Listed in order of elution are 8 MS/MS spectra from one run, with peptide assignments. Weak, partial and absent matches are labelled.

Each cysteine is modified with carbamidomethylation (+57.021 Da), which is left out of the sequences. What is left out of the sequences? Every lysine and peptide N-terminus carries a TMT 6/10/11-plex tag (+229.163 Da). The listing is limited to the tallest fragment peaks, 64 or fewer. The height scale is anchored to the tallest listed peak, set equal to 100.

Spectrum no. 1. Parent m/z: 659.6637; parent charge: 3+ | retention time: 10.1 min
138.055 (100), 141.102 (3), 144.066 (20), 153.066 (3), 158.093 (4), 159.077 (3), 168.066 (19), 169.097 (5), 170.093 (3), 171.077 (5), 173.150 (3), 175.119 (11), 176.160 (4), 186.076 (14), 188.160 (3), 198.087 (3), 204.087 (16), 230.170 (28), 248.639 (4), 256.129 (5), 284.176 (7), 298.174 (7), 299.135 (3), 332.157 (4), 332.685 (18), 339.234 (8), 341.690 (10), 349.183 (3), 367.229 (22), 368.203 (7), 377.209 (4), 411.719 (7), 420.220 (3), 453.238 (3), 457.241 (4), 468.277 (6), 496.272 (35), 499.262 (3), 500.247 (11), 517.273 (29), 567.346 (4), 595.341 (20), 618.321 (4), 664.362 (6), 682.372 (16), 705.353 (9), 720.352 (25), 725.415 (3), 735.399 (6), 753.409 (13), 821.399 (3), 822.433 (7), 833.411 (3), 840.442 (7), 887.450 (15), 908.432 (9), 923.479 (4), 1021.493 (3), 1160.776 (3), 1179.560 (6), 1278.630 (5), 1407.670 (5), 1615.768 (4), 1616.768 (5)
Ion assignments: 138.055: HexNAc fragment oxonium; 141.102: internal PA-CO; 144.066: HexNAc fragment oxonium; 158.093: y1-NH3; 159.077: internal SA; 168.066: HexNAc-2H2O oxonium; 169.097: internal PA; 175.119: y1; 186.076: HexNAc-H2O oxonium; 204.087: HexNAc oxonium; 230.170: intact tag; 248.639: b2²⁺; 256.129: internal PAS; 298.174: b3²⁺; 332.157: y3-NH3; 332.685: b4-H2O²⁺; 339.234: a1; 341.690: b4²⁺; 349.183: y3; 367.229: b1; 368.203: b5-H2O²⁺; 377.209: b5²⁺; 411.719: b6-H2O²⁺; 420.220: y4; 468.277: a2; 496.272: b2; 499.262: y5-H2O; 500.247: y5-NH3; 517.273: y5; 567.346: a3; 595.341: b3; 618.321: y6; 664.362: b4-H2O; 682.372: b4; 705.353: y7; 725.415: a5; 735.399: b5-H2O; 753.409: b5; 822.433: b6-H2O; 833.411: y8; 840.442: b6; 887.450: Y0²⁺; 923.479: b7-H2O; 1021.493: y10; 1179.560: y12; 1278.630: y13; 1407.670: y14
First choice: HEVSASTQSTPASSR with O-linked sugar of composition HexNAc1 (+203.079 Da) (unlocalised)
Estimated probability: 0.90
Alternatives: none

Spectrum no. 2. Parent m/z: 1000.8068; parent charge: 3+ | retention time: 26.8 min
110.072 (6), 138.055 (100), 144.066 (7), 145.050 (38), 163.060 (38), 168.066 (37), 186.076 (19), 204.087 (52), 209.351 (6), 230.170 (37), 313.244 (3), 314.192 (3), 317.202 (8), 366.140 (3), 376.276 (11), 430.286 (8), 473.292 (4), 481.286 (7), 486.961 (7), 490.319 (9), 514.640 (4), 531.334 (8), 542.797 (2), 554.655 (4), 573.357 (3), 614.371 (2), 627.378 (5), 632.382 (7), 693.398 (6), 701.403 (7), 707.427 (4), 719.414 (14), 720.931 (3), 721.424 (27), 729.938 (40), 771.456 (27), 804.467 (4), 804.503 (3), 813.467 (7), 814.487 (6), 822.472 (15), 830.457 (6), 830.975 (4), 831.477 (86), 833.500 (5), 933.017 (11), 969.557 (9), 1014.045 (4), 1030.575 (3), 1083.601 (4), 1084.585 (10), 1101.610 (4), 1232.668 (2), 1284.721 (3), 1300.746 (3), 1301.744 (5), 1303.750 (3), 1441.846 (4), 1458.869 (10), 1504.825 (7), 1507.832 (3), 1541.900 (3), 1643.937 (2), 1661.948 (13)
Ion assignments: 110.072: Imm-H; 138.055: HexNAc fragment oxonium; 144.066: HexNAc fragment oxonium; 168.066: HexNAc-2H2O oxonium; 186.076: HexNAc-H2O oxonium; 204.087: HexNAc oxonium; 230.170: intact tag; 314.192: y3²⁺; 317.202: b1; 366.140: HexHexNAc oxonium; 376.276: y1; 430.286: b2; 473.292: y2-NH3; 486.961: Y0³⁺; 490.319: y2; 531.334: b3; 554.655: Y1³⁺; 614.371: b4-H2O; 627.378: y3; 632.382: b4; 701.403: b5-H2O; 719.414: b5; 729.938: Y0²⁺; 814.487: b6-H2O; 831.477: Y1²⁺; 933.017: Y2²⁺; 969.557: b7; 1014.045: Y3²⁺; 1083.601: b8; 1458.869: Y0; 1661.948: Y1
First choice: SLTTSLHN(HexNAc2Hex7)K via the M+1 peak
Estimated probability: 0.90
Alternatives: none
Elemental formula: C116[13C]8H209N17[15N]2O64 | From protein: Sortilin-related receptor (SORL1, Q92673) | Protein positions: 1887-1895 | Species: Homo sapiens

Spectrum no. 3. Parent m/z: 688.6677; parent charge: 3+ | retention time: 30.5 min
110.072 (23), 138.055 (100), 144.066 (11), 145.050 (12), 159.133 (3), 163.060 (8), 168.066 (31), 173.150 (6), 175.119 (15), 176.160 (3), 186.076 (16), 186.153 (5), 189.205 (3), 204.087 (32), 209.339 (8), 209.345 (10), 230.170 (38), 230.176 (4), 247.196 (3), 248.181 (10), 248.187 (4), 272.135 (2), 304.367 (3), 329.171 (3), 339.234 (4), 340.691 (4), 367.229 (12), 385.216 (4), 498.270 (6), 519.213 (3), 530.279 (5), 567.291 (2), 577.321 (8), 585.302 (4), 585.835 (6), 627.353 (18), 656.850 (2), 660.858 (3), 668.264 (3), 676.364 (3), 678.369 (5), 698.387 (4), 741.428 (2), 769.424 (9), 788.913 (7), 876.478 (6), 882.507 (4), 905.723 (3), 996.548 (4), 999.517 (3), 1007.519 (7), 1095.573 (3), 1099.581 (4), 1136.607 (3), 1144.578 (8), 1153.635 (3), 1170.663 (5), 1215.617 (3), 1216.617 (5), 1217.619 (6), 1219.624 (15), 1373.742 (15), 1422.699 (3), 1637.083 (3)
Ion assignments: 110.072: Imm-H; 138.055: HexNAc fragment oxonium; 144.066: HexNAc fragment oxonium; 168.066: HexNAc-2H2O oxonium; 175.119: y1; 186.076: HexNAc-H2O oxonium; 204.087: HexNAc oxonium; 230.170: intact tag; 272.135: y2-NH3; 339.234: a1; 340.691: b4-H2O²⁺; 367.229: b1; 385.216: b5²⁺; 498.270: b2; 567.291: b3-H2O; 585.302: b3; 585.835: Y0²⁺; 698.387: b4; 741.428: a5; 769.424: b5; 788.913: Y2²⁺; 882.507: b6; 996.548: b7; 1170.663: Y0; 1373.742: Y1
First choice: HMSLALN(HexNAc2Hex3)R via the M+1 peak
Estimated probability: 0.90
Alternatives: none
Elemental formula: C81[13C]4H144N17[15N]O38S | From protein: Alpha-galactosidase A (GLA, P06280) | Protein positions: 186-193 | Species: Homo sapiens

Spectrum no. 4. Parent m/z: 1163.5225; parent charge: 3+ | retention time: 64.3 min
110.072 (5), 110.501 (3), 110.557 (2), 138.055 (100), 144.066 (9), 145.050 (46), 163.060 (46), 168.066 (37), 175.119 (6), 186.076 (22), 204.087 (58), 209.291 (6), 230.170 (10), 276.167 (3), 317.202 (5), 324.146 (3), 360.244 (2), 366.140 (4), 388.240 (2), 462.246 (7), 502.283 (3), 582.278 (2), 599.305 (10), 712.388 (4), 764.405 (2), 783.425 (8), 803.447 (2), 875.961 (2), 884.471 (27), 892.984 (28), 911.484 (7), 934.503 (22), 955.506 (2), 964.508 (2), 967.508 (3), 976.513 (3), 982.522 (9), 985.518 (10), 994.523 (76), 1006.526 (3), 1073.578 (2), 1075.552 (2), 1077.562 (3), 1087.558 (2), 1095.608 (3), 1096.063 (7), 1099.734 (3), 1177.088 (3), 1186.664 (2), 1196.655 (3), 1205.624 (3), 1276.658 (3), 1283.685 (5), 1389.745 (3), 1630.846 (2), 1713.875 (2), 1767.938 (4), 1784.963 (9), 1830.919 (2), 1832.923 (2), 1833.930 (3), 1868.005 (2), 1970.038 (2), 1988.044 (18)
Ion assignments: 110.072: Imm-H; 138.055: HexNAc fragment oxonium; 144.066: HexNAc fragment oxonium; 168.066: HexNAc-2H2O oxonium; 175.119: y1; 186.076: HexNAc-H2O oxonium; 204.087: HexNAc oxonium; 230.170: intact tag; 276.167: y2; 317.202: b1; 324.146: internal HW; 360.244: a2; 366.140: HexHexNAc oxonium; 388.240: b2; 462.246: y3; 502.283: b3; 582.278: y4-NH3; 599.305: y4; 712.388: y5; 783.425: y6; 803.447: b6; 892.984: Y0²⁺; 911.484: y7; 964.508: y8-H2O; 982.522: y8; 985.518: b8-NH3; 994.523: Y1²⁺; 1073.578: b9; 1095.608: y9; 1096.063: Y2²⁺; 1177.088: Y3²⁺; 1186.664: b10; 1196.655: y10; 1283.685: y11; 1784.963: Y0; 1988.044: Y1
First choice: SAN(HexNAc2Hex8)STLAQALHWTR via the M+1 peak
Estimated probability: 0.90
Alternatives: none
Elemental formula: C139[13C]4H232N25[15N]O73 | From protein: Lipase maturation factor 2 (LMF2, Q9BU23) | Protein positions: 614-627 | Species: Homo sapiens

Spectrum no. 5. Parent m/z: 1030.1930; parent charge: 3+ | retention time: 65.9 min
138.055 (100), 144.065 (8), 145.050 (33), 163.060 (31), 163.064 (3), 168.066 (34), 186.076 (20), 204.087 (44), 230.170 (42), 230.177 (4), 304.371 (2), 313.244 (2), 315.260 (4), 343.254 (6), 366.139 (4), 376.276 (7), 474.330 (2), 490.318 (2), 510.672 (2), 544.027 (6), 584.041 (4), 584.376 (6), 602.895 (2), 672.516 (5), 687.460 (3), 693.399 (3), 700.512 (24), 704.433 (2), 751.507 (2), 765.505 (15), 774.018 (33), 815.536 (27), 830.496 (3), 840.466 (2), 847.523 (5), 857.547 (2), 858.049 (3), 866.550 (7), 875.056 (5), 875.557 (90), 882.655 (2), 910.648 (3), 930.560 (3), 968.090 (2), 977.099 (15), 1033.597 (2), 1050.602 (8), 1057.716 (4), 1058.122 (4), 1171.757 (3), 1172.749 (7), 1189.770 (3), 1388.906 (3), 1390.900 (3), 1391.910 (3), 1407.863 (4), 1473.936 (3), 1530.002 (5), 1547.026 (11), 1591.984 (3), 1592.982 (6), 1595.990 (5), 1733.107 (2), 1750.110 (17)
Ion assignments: 138.055: HexNAc fragment oxonium; 144.065: HexNAc fragment oxonium; 168.066: HexNAc-2H2O oxonium; 186.076: HexNAc-H2O oxonium; 204.087: HexNAc oxonium; 230.170: intact tag; 315.260: a1; 343.254: b1; 366.139: HexHexNAc oxonium; 376.276: y1; 490.318: y2; 584.041: Y1³⁺; 584.376: Y1³⁺+i; 602.895: y6²⁺; 672.516: a2; 700.512: b2; 774.018: Y0²⁺; 830.496: y5-NH3; 847.523: y5; 875.557: Y1²⁺; 882.655: a4; 910.648: b4; 977.099: Y2²⁺; 1057.716: b5; 1058.122: Y3²⁺; 1171.757: b6; 1547.026: Y0; 1750.110: Y1
First choice: LKPLFN(HexNAc2Hex7)K via the M+1 peak
Estimated probability: 0.90
Alternatives: none
Elemental formula: C124[13C]12H226N15[15N]3O60 | From protein: Cation-dependent mannose-6-phosphate receptor (M6PR, P20645) | Protein positions: 52-58 | Species: Homo sapiens

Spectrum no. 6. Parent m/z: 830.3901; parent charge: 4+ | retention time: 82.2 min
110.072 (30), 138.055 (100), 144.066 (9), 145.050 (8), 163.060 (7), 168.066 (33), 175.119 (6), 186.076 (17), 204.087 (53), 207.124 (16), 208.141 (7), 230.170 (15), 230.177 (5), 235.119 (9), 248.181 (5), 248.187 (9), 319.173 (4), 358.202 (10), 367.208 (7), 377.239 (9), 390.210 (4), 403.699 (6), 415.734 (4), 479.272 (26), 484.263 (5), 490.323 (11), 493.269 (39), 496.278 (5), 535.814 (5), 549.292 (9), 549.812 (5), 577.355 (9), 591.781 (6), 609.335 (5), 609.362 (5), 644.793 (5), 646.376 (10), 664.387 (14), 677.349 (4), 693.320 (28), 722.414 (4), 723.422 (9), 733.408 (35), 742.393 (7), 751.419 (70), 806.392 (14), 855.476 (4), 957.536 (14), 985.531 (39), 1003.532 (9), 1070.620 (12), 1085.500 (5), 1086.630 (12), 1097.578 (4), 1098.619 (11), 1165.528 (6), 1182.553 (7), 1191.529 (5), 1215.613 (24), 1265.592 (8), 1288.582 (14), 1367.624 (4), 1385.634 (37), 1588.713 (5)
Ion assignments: none made
First choice: not identified

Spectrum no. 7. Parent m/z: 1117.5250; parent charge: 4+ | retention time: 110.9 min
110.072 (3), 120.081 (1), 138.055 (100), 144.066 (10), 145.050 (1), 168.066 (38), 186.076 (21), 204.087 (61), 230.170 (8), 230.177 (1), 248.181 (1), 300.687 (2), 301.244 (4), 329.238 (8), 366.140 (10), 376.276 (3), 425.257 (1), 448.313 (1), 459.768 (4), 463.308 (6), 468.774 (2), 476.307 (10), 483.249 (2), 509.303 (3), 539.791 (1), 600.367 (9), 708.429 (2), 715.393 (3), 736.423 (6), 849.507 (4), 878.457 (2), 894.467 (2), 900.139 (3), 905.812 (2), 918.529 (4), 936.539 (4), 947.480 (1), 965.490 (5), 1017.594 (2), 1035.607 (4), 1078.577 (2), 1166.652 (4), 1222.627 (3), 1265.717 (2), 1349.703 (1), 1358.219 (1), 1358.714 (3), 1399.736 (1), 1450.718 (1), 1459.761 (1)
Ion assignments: 110.072: Imm-H; 120.081: Imm-F; 138.055: HexNAc fragment oxonium; 144.066: HexNAc fragment oxonium; 168.066: HexNAc-2H2O oxonium; 186.076: HexNAc-H2O oxonium; 204.087: HexNAc oxonium; 230.170: intact tag; 300.687: y3²⁺; 301.244: a1; 329.238: b1; 366.140: HexHexNAc oxonium; 376.276: y1; 448.313: a2; 463.308: y2; 476.307: b2; 483.249: y6²⁺; 539.791: y7²⁺; 600.367: y3; 708.429: a4; 715.393: y4; 736.423: b4; 849.507: b5; 878.457: y5; 905.812: Y0³⁺; 918.529: b6-H2O; 936.539: b6; 947.480: y6-H2O; 965.490: y6; 1017.594: b7-H2O; 1035.607: b7; 1078.577: y7; 1166.652: b8; 1222.627: y9; 1265.717: b9; 1358.219: Y0²⁺; 1358.714: Y0²⁺+i; 1450.718: y11; 1459.761: Y1²⁺
First choice: VFPYISVMVNNGSLSYDHSK with an N-glycan of about 1752 Da, composition not settled
Estimated probability: 0.90
Alternatives: none

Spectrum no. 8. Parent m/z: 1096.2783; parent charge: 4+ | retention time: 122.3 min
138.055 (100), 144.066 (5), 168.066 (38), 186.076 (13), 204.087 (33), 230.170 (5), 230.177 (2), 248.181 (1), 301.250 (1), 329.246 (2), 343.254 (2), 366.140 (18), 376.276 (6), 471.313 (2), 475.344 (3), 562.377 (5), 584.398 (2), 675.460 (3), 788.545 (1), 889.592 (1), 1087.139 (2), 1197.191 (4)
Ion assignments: none made
First choice: unidentified

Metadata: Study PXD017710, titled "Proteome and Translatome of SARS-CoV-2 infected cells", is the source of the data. The biological material was derived from Homo sapiens. Sample conditions: run type: fraction series; material: cells; fraction: 8. The peptides come from proteins digested with trypsin. MS instrument: Q Exactive HF | fragmentation: HCD.